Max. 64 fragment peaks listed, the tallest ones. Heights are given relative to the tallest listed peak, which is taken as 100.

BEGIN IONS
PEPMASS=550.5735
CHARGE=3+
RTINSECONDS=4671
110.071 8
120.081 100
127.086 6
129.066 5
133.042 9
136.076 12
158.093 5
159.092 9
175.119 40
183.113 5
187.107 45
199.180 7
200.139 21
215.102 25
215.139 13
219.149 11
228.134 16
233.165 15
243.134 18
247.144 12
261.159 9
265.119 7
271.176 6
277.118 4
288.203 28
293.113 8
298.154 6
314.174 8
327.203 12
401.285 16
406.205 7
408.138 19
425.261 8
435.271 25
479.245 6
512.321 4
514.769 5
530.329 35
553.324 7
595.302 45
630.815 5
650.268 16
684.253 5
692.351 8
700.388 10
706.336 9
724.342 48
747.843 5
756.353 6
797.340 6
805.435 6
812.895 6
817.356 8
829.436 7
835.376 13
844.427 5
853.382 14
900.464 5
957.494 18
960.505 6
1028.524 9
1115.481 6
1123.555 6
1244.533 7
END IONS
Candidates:
1) IEYEDFEEC(+57.02)FLR - probable
Elemental formula: C74H104N16O25S | Monoisotopic mass: 1648.7079 Da | Explained intensity: 55% | Bonds covered: 10 of 11 | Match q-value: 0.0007 | Neutral mass: 1648.699 Da | Order not fixed by the main ion series: I1-E2
Fragment assignments: 120.081 = imm F | 724.342 = y5 | 595.302 = y4 | 175.119 = y1 | 288.203 = y2 | 435.271 = y3 | 408.138 = YED internal | 243.134 = b2 | 650.268 = b5 | 233.165 = FL-CO internal | 853.382 = y6 | 835.376 = y6-H2O | 215.139 = a2 | 136.076 = imm Y | 706.336 = y5-H2O | 133.042 = imm C(cam) | 261.159 = FL internal | 293.113 = EY internal | 1244.533 = y9 | 265.119 = EY-CO internal | 1115.481 = y8 | 271.176 = y2-NH3 | 298.154 = y4++ | 797.340 = b6 | 158.093 = y1-NH3 | 277.118 = FE internal

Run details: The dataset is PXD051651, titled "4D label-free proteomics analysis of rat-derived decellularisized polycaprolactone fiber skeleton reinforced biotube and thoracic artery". Sample origin: Rattus norvegicus. The sample: material: decellularized polycaprolactone fiber reinforced biotube. Enzyme used for proteolysis: trypsin. Fragment spectra were generated by HCD and measured on Orbitrap Fusion.